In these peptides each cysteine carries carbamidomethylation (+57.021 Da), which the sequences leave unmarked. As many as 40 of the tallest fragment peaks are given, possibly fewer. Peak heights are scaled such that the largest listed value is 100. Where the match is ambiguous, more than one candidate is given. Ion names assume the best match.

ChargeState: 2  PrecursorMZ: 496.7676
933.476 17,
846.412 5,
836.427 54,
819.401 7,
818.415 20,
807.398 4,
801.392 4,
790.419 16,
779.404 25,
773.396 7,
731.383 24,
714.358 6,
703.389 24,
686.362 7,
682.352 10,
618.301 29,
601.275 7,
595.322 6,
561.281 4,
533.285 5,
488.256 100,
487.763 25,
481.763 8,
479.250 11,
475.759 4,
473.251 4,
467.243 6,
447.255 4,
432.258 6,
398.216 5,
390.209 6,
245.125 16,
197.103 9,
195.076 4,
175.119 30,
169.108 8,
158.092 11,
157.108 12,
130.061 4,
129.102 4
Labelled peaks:
y1: 175.119
y4: 432.258
y5: 595.322
y6: 682.352
y7: 779.404
y7^2: 390.209
y8: 836.427
b4: 398.216
b5: 561.281
b6: 618.301
b7: 731.383
b8: 818.415
y1-18: 157.108
y1-17: 158.092
y2-17: 245.125
y8-17: 819.401
b2-17: 197.103
b6-17: 601.275
b7-17: 714.358
b8-17: 801.392
a5: 533.285
a7: 703.389
a8: 790.419
precursor-18^2: 487.763
precursor-17^2: 488.256
Top candidate: RGPSYGLSR (prob. 99%)
Modifications: none
Molecular formula: C42H69N15O13
Theoretical neutral mass: 991.5199 Da
Precursor error: +0.7 ppm
Intensity explained: 83%
Backbone bonds with an ion: 8 of 8
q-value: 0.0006
Neutral mass: 991.521 Da
Specificity: one end was not made by the enzyme
Order not shown by the fragments: none

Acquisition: Sample species: Mus musculus. The proteins had been digested by trypsin. MS instrument: Orbitrap Fusion Lumos | fragmentation: HCD.